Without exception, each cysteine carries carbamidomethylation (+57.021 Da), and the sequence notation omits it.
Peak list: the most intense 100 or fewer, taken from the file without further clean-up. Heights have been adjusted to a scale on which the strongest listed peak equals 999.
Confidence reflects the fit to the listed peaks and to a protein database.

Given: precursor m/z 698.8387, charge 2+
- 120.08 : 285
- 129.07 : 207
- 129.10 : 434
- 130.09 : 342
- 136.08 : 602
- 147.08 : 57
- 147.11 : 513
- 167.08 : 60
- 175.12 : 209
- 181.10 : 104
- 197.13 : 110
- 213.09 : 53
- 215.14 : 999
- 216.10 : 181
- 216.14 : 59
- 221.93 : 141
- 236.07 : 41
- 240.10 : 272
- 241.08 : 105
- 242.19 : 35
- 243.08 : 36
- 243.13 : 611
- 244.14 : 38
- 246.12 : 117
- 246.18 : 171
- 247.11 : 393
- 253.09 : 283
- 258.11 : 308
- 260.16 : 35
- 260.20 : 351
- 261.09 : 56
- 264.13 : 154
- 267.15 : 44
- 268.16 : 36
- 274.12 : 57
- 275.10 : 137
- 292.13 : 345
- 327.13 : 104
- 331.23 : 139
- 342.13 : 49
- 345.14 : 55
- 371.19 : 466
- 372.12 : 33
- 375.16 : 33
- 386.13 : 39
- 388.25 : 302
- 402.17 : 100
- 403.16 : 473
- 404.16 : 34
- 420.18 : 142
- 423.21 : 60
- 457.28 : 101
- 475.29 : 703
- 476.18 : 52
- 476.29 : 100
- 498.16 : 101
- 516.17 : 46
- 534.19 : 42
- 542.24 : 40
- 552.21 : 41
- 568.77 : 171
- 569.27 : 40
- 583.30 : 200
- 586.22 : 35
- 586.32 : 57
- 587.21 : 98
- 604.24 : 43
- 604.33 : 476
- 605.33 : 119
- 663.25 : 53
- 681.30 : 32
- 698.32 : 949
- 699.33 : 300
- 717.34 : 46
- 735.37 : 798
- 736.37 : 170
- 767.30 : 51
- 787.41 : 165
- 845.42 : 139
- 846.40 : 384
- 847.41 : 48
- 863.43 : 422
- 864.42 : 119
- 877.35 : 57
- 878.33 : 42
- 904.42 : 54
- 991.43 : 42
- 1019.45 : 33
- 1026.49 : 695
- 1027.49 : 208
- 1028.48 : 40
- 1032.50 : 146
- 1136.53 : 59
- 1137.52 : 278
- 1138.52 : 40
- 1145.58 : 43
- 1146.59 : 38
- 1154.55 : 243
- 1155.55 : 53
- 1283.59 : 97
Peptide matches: {"IEQYQMESGALK": "firm"}
PTMs: none | Chemical formula: C60H97N15O21S | Calculated monoisotopic mass: 1395.6704 Da | Mass error: -5.4 ppm | Matched intensity: 66% | Bond coverage: 11 of 11 | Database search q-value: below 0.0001 | Protein match: Testis expressed gene 16 (Tex16, F6Z198) | Location: 243-254 | Organism: Mus musculus | Order taken from the database: none
Fragment annotation: a_2 at 215.14, y_7 at 735.37, y_5 at 475.29, y_9 at 1026.49, b_2 at 243.13, imm. Y at 136.08, y_1 at 147.11, y_6 at 604.33, b_3 at 371.19, y_1-18 at 129.10, y_8 at 863.43, y_8-17 at 846.40, y_2 at 260.20, int(QY) at 292.13, y_1-17 at 130.09, int(EQ) at 258.11, y_4 at 388.25, y_10-17 at 1137.52, int(EQ-18) at 240.10, y_10 at 1154.55, y_9 iso1 at 1027.49, int(GA) at 129.07, int(SGA) at 216.10, y_7 iso1 at 736.37, int(QY-28) at 264.13, int(QYQ) at 420.18, y_3 at 331.23, y_8-18 at 845.42, y_8 iso1 at 864.42, y_5-18 at 457.28, y_5 iso1 at 476.29, y_11 at 1283.59, y_8-18^2 at 423.21, y_10-18 at 1136.53, a_2 iso1 at 216.14, y_6-18 at 586.32, int(ME) at 261.09, int(ESGA) at 345.14, y_10 iso1 at 1155.55, int(QMES) at 476.18, y_8-17 iso1 at 847.41, int(YQME) at 552.21, y_9 iso2 at 1028.48, y_10-17 iso1 at 1138.52, b_2 iso1 at 244.14, int(ME-18) at 243.08, y_2-18 at 242.19

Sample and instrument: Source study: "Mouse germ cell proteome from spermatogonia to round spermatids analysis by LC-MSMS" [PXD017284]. Organism(s): Mus musculus. Recorded for this sample: material: male germ cells; fraction: fraction 1. Digestion: trypsin. The peptide ions were fragmented by HCD; the mass spectrometer was Q Exactive HF.